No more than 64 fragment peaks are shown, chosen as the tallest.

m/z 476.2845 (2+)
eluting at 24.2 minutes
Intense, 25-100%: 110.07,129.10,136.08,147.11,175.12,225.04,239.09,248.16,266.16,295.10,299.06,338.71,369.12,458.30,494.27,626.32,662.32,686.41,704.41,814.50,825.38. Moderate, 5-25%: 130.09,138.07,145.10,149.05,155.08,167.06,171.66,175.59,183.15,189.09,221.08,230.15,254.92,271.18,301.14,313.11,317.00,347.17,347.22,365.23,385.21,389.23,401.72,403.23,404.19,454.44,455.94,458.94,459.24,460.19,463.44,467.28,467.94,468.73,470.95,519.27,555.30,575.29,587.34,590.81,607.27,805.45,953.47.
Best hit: HKVEPITK
Reliability: very high, 99%
Chemical formula: C43H74N12O12
Theoretical neutral mass: 950.5549 Da
Mass error: -0.5 ppm
Backbone bonds with an ion: 6 of 7
Organism: Homo sapiens
Residues whose order the peaks leave open: P5-I6
Fragment assignments: immonium H 110.07, y1-H2O 129.10, y1-NH3 130.09, y1 147.11, y2-H2O 230.15, y2 248.16, b2 266.16, b3-H2O 347.22, b3 365.23, b7 2+ 403.23, y4 458.30, precursor-H2O 2+ 467.28, b4 494.27, y5 587.34, y6 686.41, b6 704.41, b7 805.45, y7 814.50

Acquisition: The biological material was derived from Homo sapiens. Note that fragmentation was by HCD.